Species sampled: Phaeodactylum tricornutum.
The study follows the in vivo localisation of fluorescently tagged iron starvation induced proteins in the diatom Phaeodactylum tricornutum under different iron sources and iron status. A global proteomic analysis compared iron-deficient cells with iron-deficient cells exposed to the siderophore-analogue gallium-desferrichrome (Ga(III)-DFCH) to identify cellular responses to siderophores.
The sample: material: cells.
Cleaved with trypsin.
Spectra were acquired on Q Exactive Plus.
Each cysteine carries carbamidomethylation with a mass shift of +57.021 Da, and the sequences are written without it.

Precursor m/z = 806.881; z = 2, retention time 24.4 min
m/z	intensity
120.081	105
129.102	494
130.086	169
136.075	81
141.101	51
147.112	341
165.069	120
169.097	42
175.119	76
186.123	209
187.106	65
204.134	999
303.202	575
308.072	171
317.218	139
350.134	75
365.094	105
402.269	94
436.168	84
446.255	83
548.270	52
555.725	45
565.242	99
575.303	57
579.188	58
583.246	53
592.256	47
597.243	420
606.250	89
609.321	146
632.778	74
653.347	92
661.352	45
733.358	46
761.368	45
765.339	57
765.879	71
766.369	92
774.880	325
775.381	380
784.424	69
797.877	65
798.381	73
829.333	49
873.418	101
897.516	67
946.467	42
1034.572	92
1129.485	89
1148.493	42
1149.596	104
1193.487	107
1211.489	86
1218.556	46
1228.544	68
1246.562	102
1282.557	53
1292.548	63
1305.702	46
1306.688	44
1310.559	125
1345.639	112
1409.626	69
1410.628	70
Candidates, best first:
#1 M[Oxidation]CGVDHIH[Oxidation]AGTVVGK [more likely than not, 70%]
Observed mass: 1611.747 Da
Identified fragments: y1-H2O 129.102; y1-NH3 130.086; y1 147.112; y2-H2O 186.123; y2-NH3 187.106; y2 204.134; y3 303.202; b2 308.072; b3 365.094; y4 402.269; b10^2 555.725; y11^2 575.303; b5 579.188; b11-H2O^2 597.243; b11^2 606.250; y13^2 653.347; y14^2 733.358; precursor-CH4SO^2 774.880; precursor-CH4SO^2 isotope 775.381; y8 784.424; precursor-H2O^2 797.877; precursor-H2O^2 isotope 798.381; b7 829.333; y9 897.516; y10 1034.572; y11 1149.596; b11-H2O 1193.487; b11 1211.489; b12-CH4SO 1246.562; a12 1282.557; b12-H2O 1292.548; b12 1310.559; b13 1409.626; b13 isotope 1410.628